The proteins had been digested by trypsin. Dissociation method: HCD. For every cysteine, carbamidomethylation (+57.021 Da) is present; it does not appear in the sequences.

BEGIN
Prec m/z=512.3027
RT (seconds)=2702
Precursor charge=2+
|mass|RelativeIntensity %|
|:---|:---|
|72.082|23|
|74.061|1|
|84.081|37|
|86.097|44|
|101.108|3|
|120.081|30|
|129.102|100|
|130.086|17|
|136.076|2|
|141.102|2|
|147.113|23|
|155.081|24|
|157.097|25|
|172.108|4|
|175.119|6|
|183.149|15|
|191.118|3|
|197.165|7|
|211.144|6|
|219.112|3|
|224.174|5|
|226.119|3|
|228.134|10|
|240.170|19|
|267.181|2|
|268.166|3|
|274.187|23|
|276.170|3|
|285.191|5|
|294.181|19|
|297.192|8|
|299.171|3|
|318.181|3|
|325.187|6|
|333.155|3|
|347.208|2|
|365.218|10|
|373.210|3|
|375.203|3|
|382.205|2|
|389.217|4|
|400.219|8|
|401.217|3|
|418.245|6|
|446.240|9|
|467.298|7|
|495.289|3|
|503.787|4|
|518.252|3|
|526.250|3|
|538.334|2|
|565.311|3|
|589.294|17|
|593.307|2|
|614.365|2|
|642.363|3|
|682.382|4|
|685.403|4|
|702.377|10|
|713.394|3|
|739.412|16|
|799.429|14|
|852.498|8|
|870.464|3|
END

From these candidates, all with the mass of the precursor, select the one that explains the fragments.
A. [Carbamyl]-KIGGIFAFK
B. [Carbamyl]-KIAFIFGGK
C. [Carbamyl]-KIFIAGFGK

A, namely [Carbamyl]-KIGGIFAFK.

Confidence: very high, 99%
Fragment annotation:
- 84.081: imm. K-17
- 86.097: imm. L/I
- 101.108: imm. K
- 120.081: imm. F
- 129.102: y1-18
- 130.086: y1-17
- 147.113: y1
- 172.108: b1
- 191.118: b4-18^2
- 228.134: int IGG
- 267.181: b2-18
- 268.166: b2-17
- 276.170: y2-18
- 285.191: b2
- 294.181: y2
- 318.181: int GIF
- 325.187: b3-17
- 347.208: y3-18
- 365.218: y3
- 375.203: int GGIF
- 382.205: b4-17
- 389.217: int GIFA
- 495.289: b5-17
- 503.787: precursor-17^2
- 642.363: b6-17
- 713.394: b7-17
- 739.412: y7
- 852.498: y8